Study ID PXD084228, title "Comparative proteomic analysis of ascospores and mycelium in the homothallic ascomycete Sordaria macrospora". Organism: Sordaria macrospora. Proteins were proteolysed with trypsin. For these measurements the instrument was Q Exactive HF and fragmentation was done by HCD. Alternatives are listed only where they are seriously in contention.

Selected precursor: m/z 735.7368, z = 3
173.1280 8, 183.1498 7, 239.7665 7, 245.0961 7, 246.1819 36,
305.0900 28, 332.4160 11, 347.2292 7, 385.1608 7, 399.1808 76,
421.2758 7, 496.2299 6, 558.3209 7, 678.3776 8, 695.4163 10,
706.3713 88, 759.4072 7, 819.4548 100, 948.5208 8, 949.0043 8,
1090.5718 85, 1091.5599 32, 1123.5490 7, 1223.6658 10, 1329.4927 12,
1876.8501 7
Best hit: C[+39.9949]VRPPIIVGDISRPAPM[+15.9949]TVK
P(correct): 40%
Alternatives: something unlisted [60%]
Measured neutral mass: 2204.189 Da
Marked peaks:
173.1280 8 <?>, 183.1498 7 <?>, 239.7665 7 <?>, 245.0961 7 <int(PM[+15.9949])>, 246.1819 36 <y2>,
305.0900 28 <?>, 332.4160 11 <?>, 347.2292 7 <y3>, 385.1608 7 <?>, 399.1808 76 <b3>,
421.2758 7 <?>, 496.2299 6 <b4>, 558.3209 7 <y10^2+>, 678.3776 8 <a6>, 695.4163 10 <?>,
706.3713 88 <b6>, 759.4072 7 <y7>, 819.4548 100 <b7>, 948.5208 8 <?>, 949.0043 8 <?>,
1090.5718 85 <b10>, 1091.5599 32 <?>, 1123.5490 7 <?>, 1223.6658 10 <?>, 1329.4927 12 <?>,
1876.8501 7 <?>